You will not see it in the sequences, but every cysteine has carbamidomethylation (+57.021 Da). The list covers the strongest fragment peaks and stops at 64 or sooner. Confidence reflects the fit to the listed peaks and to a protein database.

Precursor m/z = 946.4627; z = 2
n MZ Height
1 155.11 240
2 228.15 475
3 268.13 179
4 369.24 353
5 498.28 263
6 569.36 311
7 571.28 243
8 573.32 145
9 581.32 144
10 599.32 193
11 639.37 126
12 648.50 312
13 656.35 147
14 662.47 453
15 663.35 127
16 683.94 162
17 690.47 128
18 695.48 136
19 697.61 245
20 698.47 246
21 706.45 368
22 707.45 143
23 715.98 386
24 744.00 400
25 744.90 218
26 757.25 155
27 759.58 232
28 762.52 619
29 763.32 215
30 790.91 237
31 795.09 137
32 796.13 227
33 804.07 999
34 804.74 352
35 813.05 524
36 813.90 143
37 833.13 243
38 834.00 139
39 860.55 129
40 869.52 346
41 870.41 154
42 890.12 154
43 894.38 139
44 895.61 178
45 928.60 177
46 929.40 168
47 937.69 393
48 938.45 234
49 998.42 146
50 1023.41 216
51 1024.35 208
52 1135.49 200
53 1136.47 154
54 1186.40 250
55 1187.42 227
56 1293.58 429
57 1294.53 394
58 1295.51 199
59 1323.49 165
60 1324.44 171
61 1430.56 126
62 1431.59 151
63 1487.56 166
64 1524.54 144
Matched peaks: 155.11 -> y1 | 228.15 -> b2 | 268.13 -> y2 | 369.24 -> y3 | 498.28 -> y4 | 569.36 -> y5 | 571.28 -> a5 | 581.32 -> b5-H2O | 599.32 -> b5 | 639.37 -> b6-NH3 | 656.35 -> b6 | 662.47 -> b11²⁺ | 706.45 -> y6 | 707.45 -> y6 M+1 | 715.98 -> y12²⁺ | 757.25 -> b7 | 759.58 -> y13²⁺ | 762.52 -> b13²⁺ | 813.05 -> b14²⁺ | 833.13 -> y14²⁺ | 869.52 -> y7 | 870.41 -> y7 M+1 | 890.12 -> y15²⁺ | 894.38 -> b8 | 937.69 -> precursor-H2O²⁺ | 998.42 -> y8 | 1023.41 -> b9 | 1135.49 -> y9 | 1136.47 -> y9 M+1 | 1186.40 -> b10 | 1187.42 -> b10 M+1 | 1293.58 -> y11 | 1294.53 -> y11 M+1 | 1323.49 -> b11 | 1324.44 -> b11 M+1 | 1430.56 -> y12
Putative IDs:
* LNFSHGTHEYHAETIK(+8.01), 0.99
Modifications: a heavy SILAC label on K16; Error: +0.2 ppm; Explained intensity: 60%; Cleavages seen: 15 of 15; Protein: Pyruvate kinase PKM (PKM, P14618); Protein's organism: Homo sapiens; Stretches of unproven order: none

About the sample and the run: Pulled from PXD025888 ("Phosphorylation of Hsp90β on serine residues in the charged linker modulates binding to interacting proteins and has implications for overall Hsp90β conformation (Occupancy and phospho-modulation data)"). Source species: Homo sapiens. The mass spectrometer used for acquisition was Orbitrap Fusion. Expect fragment mass errors of up to 0.5 m/z.